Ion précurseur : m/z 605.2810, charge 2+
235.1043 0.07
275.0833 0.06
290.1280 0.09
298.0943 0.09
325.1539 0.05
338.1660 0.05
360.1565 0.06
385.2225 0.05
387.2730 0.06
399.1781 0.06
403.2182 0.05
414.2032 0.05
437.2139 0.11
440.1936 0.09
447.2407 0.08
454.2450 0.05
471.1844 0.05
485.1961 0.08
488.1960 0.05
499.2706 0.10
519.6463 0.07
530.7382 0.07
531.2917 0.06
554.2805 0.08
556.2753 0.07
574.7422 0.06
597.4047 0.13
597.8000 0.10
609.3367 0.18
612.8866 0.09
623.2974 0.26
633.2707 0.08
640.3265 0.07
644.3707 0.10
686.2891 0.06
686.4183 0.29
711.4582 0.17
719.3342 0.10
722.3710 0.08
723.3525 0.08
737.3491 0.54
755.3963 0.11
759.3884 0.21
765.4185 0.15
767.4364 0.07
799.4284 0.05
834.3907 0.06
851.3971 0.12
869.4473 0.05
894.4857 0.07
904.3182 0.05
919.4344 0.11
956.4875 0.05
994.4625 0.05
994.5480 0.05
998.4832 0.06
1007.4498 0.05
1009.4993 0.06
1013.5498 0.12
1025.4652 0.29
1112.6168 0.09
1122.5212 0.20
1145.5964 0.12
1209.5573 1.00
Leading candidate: SPSSEVWFDR
Probability correct: 99%
Elemental formula: C54H76N14O18 | Monoisotopic mass: 1208.5462 Da | Share of listed intensity explained: 31% | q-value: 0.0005 | Source protein: Serine/threonine-protein kinase mTOR (MTOR, P42345) | Position in protein: 2307-2316 | Species: Homo sapiens | Order not fixed by the main ion series: F8-R10
Fragment assignments:
437.21  y3
488.20  b5
623.30  y4
722.37  y5
834.39  y6-17
851.40  y6
1007.45  y8-18
1025.47  y8
1122.52  y9
1209.56  precursor

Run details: The sample under study is from Homo sapiens. Proteolysis was carried out with trypsin. For these measurements the instrument was timsTOF Pro. Peaks come from MaxQuant's processed lists, in which most multiply charged fragments are given as 1+.